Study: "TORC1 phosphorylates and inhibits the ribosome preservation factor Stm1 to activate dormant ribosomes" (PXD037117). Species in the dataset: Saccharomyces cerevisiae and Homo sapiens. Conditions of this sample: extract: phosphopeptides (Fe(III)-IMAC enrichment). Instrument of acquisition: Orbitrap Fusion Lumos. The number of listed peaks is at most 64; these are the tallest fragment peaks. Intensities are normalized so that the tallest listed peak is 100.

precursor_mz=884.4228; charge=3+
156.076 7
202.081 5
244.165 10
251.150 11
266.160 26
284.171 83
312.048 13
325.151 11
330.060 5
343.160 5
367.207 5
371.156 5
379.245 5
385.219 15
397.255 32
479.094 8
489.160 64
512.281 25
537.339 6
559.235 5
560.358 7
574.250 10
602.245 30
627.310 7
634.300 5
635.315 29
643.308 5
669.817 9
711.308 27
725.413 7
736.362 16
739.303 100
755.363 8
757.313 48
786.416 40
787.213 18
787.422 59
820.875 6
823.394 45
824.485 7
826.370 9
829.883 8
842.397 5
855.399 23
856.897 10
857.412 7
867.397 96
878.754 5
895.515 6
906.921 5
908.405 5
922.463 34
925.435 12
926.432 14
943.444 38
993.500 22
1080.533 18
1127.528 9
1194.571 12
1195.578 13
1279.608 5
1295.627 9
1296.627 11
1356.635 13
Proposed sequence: KQQPTGDSTPSGTATNSAVSTPLT(ph)PK
Chance of being right: 0.98
Other candidates: none
PTMs: phosphorylation on T24
Formula: C107H180N31O45P
Calculated monoisotopic mass: 2650.2487 Da
Mass error: -0.8 ppm
Bonds covered: 15 of 25
Assigned peaks:
823.394  y7
943.444  b9
922.463  y8
635.315  y5
993.500  y9
1080.533  y10
736.362  y6
385.219  b3
926.432  b9-H2O iso1
1195.578  y11 iso1
1356.635  b14
1194.571  y11
925.435  b9-H2O
1296.627  y12 iso1
244.165  y2
669.817  b14-H2O++
1295.627  y12
1127.528  b11
829.883  b17++
755.363  b7
824.485  y8-H3PO4
725.413  y7-H3PO4
820.875  b17-H2O++
537.339  y5-H3PO4
895.515  y9-H3PO4
371.156  int. PTGD
842.397  b8
643.308  b13++
343.160  int. TPSG
367.207  b3-H2O
559.235  int. PTGDST
634.300  b13-H2O++
878.754  precursor-NH3+++